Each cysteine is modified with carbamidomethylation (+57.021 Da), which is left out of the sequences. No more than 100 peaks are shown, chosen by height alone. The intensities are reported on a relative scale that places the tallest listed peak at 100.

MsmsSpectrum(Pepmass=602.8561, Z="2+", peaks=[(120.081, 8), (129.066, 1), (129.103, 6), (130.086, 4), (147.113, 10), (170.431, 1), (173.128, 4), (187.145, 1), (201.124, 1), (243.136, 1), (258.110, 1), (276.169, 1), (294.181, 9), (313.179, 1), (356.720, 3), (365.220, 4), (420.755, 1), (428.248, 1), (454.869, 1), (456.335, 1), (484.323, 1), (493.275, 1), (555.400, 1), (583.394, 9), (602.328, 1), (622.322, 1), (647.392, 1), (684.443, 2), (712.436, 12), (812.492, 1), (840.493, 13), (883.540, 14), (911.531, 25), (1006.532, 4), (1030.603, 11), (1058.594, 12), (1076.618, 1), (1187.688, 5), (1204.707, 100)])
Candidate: RITLVEQAFK, almost certain, 99%
Theoretical neutral mass: 1203.6976 Da
Mass error: +0.1 ppm
Cleavages seen: 6 of 9
Organism: Trichoplusia ni
Residues whose order the peaks leave open: R1-L4
Peaks accounted for:
120.08	Imm-F
129.10	y1-H2O
130.09	y1-NH3
147.11	y1
258.11	internal-EQ
276.17	y2-H2O
294.18	y2
356.72	b6++
365.22	y3
420.76	b7++
484.32	b4
493.28	y4
555.40	a5
583.39	b5
622.32	y5
684.44	a6
712.44	b6
840.49	b7
883.54	a8
911.53	b8
1030.60	y9-H2O
1058.59	b9
1204.71	prec

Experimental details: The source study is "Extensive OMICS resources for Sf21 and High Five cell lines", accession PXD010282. The study's record names Spodoptera frugiperda and Trichoplusia ni. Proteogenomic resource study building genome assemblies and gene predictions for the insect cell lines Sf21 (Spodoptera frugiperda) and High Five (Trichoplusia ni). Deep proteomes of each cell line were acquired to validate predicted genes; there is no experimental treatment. Conditions of this sample: strain: High Five; material: cells; extract: tryptic peptides, high pH reversed-phase prefractionated; method: MaxQuant Andromeda peak list, HCD FTMS. Proteins were cut into peptides with trypsin. Fragment m/z values are singly charged equivalents where a charge could be assigned, and as recorded otherwise.